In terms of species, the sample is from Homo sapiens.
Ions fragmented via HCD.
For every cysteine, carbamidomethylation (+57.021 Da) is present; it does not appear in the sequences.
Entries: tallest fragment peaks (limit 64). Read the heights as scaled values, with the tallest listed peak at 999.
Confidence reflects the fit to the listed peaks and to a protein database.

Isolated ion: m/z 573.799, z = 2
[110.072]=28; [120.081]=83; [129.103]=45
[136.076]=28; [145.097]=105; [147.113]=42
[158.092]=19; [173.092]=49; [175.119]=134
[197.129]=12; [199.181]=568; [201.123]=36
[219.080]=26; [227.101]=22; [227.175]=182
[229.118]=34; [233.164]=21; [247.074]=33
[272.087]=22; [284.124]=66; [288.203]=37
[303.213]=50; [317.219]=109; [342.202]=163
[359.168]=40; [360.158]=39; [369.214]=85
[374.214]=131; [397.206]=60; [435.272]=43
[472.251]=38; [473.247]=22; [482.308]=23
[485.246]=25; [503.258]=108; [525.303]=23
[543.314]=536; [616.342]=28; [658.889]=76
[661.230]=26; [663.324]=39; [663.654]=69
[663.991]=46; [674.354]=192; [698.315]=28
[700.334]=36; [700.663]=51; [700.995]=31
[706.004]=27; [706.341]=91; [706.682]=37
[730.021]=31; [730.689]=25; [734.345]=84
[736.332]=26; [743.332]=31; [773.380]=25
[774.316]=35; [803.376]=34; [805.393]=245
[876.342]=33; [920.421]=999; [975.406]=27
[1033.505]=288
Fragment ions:
147.113 → y1 +K
317.219 → y3 +GI
543.314 → y5 +PE
674.354 → y6 +M
805.393 → y7 +M
920.421 → y8 +D
1033.505 → y9 +L
227.175 → b2 +IL
342.202 → b3 +D
473.247 → b4 +M
129.103 → y1-H2O
525.303 → y5-H2O
199.181 → a2
201.123 → internal-LD-CO
219.080 → internal-DM-CO
227.101 → internal-PE
229.118 → internal-LD
247.074 → internal-DM
284.124 → internal-PEG
360.158 → internal-LDM
397.206 → internal-PEGI
Possible identities: {"ILDMMPEGIK": "firm"}
Formula: C50H87N11O15S2; Calculated mass: 1145.5825 Da; Intensity explained: 65%; Backbone bonds with an ion: 7 of 9; Protein match: Pre-mRNA-processing-splicing factor 8 (PRPF8, Q6P2Q9); Location: 693-702; Protein's organism: Homo sapiens; Precursor neutral mass: 1145.583 Da; Residues whose order the peaks leave open: P6-E7, G8-I9